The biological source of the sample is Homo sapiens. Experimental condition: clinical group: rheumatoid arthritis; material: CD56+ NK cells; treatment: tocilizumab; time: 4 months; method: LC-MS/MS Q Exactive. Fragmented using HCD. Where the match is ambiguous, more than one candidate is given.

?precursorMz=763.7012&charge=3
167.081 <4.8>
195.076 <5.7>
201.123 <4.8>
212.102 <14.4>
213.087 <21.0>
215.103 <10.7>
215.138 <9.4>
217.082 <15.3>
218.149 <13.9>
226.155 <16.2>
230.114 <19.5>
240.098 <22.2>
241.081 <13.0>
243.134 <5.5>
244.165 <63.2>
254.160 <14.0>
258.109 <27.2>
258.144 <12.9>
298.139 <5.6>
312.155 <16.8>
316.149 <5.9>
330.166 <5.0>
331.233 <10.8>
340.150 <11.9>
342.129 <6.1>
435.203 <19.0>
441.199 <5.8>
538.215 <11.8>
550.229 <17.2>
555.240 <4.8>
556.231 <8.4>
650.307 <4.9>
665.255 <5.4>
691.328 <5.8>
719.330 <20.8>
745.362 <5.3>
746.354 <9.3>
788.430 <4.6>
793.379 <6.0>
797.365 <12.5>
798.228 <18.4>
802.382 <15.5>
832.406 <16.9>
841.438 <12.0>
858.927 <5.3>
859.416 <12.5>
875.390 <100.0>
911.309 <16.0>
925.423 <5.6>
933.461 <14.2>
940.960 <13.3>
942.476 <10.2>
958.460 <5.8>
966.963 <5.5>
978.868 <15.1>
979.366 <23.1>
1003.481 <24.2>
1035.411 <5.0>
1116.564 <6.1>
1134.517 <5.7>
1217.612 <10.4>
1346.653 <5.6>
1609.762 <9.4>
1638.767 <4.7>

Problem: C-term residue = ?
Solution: Residue: lysine (K).

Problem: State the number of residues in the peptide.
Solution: Its length is 19 residues.

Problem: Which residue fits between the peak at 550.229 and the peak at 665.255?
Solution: Peak-to-peak difference 115.026; matches aspartate (D), residue mass 115.027.

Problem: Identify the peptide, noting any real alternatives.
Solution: {"QEVDTIEQETIKPLDDC[+57.0215]QK": 0.99}

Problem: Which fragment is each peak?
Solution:
y7 875.39
b2 258.11
y8 1003.48
b2-H2O 240.10
a2 230.11
y3 435.20
y4 550.23
DTI-H2O internal 312.16
KP internal 226.16
y13++ 802.38
DT internal 217.08
b2-NH3 241.08
y2-NH3 258.14
b7-H2O 797.37
b3-NH3 340.15
VD internal 215.10
y10 1217.61
TI internal 215.14
b5-NH3 556.23
y9 1116.56
y13-H2O++ 793.38
VDT internal 316.15
PLDD internal 441.20
y16-NH3++ 958.46
b8-H2O 925.42
VDT-H2O internal 298.14
y11 1346.65
IE internal 243.13
y16++ 966.96
y5 665.26
y14++ 858.93
DTI internal 330.17
b5-H2O 555.24